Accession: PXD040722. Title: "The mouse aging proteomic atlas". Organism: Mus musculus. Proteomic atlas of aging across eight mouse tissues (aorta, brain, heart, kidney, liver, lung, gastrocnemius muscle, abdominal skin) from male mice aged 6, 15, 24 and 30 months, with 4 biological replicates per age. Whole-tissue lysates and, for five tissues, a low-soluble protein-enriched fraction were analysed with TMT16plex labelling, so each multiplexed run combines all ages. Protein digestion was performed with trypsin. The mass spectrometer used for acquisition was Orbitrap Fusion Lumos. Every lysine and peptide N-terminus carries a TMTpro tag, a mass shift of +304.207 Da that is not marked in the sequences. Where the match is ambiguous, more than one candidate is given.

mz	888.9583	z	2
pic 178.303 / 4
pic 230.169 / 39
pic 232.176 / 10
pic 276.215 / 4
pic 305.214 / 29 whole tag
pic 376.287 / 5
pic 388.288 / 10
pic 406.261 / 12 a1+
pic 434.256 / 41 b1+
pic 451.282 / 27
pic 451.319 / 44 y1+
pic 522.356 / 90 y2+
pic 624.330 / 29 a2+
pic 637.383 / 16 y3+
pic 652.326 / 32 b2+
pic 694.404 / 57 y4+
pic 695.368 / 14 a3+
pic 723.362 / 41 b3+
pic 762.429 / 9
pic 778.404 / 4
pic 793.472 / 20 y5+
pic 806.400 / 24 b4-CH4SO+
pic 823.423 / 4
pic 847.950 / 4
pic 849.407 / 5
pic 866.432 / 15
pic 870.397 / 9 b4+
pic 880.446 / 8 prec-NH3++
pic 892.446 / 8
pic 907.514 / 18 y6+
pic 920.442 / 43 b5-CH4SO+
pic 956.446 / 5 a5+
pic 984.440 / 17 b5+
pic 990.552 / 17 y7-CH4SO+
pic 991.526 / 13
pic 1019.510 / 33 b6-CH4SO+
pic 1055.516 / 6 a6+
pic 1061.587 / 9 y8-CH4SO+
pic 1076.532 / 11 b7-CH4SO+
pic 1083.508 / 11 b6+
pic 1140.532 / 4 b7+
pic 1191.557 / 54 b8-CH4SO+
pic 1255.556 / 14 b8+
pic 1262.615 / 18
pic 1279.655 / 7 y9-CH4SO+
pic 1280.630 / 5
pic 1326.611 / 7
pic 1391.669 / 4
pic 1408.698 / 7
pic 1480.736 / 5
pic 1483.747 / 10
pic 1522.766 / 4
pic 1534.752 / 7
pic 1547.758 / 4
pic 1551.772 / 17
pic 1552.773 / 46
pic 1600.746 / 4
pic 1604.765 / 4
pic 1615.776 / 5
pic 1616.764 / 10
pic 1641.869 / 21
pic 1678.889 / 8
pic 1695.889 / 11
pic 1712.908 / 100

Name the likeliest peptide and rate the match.
EW(diox)AM(ox)NVGDAK
How sure: 0.90